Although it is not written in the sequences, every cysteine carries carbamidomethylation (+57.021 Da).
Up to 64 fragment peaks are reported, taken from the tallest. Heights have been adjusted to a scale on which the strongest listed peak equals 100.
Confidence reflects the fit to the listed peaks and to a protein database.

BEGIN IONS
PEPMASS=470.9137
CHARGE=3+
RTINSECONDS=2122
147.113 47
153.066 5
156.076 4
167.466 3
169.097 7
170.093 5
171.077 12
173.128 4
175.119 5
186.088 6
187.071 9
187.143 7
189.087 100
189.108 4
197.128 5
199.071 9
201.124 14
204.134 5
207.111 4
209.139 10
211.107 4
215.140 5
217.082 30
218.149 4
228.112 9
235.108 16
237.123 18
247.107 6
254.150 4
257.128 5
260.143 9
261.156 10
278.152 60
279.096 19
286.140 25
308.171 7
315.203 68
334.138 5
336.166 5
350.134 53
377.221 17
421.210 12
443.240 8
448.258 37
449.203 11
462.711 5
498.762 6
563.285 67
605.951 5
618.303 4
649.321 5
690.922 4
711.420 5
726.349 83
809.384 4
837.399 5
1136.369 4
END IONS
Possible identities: {"LTAEHQIEEVGGK": "98%"}
Modified residues: none
Calculated mass: 1409.7151 Da
Error: +3.0 ppm
Explained intensity: 18%
Bond coverage: 8 of 12
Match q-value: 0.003
Protein match: Ketol-acid reductoisomerase (NADP(+)) (ilvC, Q1LPX7)
Species: Cupriavidus metallidurans
What each peak is: y10++ 563.285, y1 147.113, y3 261.156, a2 187.143, y9++ 498.762, b2 215.140, y2 204.134, y12++ 649.321, b2-H2O 197.128, y6 618.303

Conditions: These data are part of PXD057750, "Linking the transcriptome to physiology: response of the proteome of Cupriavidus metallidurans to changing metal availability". This sample is of Cupriavidus metallidurans CH34 origin. Sample details: medium: Tris-buffered mineral salt medium with sodium gluconate. Enzyme: trypsin. MS instrument: Orbitrap Exploris 480 | fragmentation: HCD.